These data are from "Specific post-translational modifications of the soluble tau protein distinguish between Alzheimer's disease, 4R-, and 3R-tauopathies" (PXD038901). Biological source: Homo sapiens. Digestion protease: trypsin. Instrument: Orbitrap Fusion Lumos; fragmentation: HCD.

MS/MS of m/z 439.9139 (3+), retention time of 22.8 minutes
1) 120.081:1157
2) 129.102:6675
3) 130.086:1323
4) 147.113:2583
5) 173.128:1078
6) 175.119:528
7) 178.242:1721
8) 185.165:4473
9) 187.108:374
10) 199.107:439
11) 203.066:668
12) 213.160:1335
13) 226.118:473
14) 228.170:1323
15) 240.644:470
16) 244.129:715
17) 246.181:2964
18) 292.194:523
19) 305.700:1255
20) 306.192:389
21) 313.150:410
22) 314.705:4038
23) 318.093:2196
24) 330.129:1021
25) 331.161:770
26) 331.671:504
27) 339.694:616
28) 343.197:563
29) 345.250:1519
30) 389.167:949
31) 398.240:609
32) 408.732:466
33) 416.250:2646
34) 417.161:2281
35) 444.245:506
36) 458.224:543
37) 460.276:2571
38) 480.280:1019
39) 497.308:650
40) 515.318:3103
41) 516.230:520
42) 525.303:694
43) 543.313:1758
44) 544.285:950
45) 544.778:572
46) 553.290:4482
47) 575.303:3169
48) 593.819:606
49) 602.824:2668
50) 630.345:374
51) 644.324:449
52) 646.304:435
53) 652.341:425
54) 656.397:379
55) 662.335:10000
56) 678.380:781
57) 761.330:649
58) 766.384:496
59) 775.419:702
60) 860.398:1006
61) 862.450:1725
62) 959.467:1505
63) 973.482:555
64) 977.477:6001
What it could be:
1. IVKDSLSDDVVK (secure)
Mods: none
Formula: C57H100N14O21
Theoretical neutral mass: 1316.7187 Da
From protein: Hydroxysteroid dehydrogenase-like protein 2 (HSDL2, Q6YN16)
Residues: 316-327
Protein's organism: Homo sapiens
Neutral mass: 1316.720 Da
Stretches of unproven order: none
Fragment ions: 129.102: y1-H2O, 130.086: y1-NH3, 147.113: y1, 173.128: y3++, 185.165: a2, 203.066: internal DS, 213.160: b2, 228.170: y2-H2O, 244.129: internal KD, 246.181: y2, 313.150: internal KDS-H2O, 318.093: internal SDD, 330.129: internal DDV, 331.161: internal KDS, 331.671: y6++, 343.197: internal VKD, 345.250: y3, 417.161: internal SDDV, 444.245: internal KDSL, 460.276: y4, 515.318: a5, 525.303: b5-H2O, 543.313: b5, 544.285: y10-H2O++, 544.778: y10-NH3++, 553.290: y10++, 575.303: y5, 593.819: y11-H2O++, 602.824: y11++, 644.324: y6-H2O, 656.397: b6, 662.335: y6, 775.419: y7, 862.450: y8, 959.467: y9-H2O, 973.482: b9, 977.477: y9